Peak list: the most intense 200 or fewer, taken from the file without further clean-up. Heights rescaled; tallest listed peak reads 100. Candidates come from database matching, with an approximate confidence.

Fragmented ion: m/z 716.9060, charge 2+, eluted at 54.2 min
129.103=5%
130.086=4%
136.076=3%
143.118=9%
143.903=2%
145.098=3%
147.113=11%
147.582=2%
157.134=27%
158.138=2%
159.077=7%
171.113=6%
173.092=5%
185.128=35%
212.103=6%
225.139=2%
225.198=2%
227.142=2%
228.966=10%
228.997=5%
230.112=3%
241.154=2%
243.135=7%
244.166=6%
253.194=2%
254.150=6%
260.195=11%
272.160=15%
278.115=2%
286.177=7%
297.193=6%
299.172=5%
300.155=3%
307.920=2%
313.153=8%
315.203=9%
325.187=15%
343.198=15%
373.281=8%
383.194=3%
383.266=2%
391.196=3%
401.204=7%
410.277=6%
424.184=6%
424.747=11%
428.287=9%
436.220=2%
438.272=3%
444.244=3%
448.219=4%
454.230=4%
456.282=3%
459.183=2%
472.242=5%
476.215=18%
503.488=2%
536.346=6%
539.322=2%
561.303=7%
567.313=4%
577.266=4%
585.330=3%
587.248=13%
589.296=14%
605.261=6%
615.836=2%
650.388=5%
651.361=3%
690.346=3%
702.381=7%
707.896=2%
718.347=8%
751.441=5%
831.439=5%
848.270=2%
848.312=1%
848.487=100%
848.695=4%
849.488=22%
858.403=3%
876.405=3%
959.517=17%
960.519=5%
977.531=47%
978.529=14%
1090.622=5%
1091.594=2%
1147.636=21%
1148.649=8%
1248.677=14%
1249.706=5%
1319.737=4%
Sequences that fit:
1. LATGIEPTNYILK (very high)
Molecular formula: C66H109N15O20
Theoretical neutral mass: 1431.7973 Da
Error: +0.1 ppm
Marked peaks:
| m/z | ion |
|---|---|
| 129.103 | y1-18 |
| 130.086 | y1-17 |
| 136.076 | immonium Y |
| 143.118 | int. GI-28 |
| 145.098 | int. AT-28 |
| 147.113 | y1 |
| 157.134 | a2 |
| 158.138 | a2+i |
| 159.077 | int. TG |
| 171.113 | int. GI |
| 173.092 | int. AT |
| 185.128 | b2 |
| 212.103 | int. ATG-18 |
| 230.112 | int. ATG |
| 243.135 | int. IE |
| 254.150 | int. TGI-18 |
| 260.195 | y2 |
| 272.160 | int. TGI |
| 278.115 | int. NY |
| 286.177 | b3 |
| 300.155 | int. GIE |
| 313.153 | int. PTN |
| 315.203 | a4 |
| 325.187 | b4-18 |
| 343.198 | b4 |
| 373.281 | y3 |
| 391.196 | int. NYI |
| 401.204 | int. TGIE |
| 424.747 | y7^2 |
| 428.287 | a5 |
| 438.272 | b5-18 |
| 456.282 | b5 |
| 476.215 | int. PTNY |
| 536.346 | y4 |
| 567.313 | b6-18 |
| 585.330 | b6 |
| 589.296 | int. PTNYI |
| 615.836 | y11-18^2 |
| 650.388 | y5 |
| 651.361 | y12-18^2 |
| 702.381 | int. PTNYIL |
| 707.896 | p-18^2 |
| 751.441 | y6 |
| 848.487 | y7 |
| 849.488 | y7+i |
| 959.517 | y8-18 |
| 960.519 | y8-18+i |
| 977.531 | y8 |
| 978.529 | y8+i |
| 1090.622 | y9 |
| 1147.636 | y10 |
| 1148.649 | y10+i |
| 1248.677 | y11 |
| 1319.737 | y12 |

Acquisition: Conditions of this sample: organism: Metallosphaera javensis; material: whole cells; treatment: none (host monoculture). Digestion: trypsin. MS/MS on Orbitrap Exploris 480, fragmentation by HCD.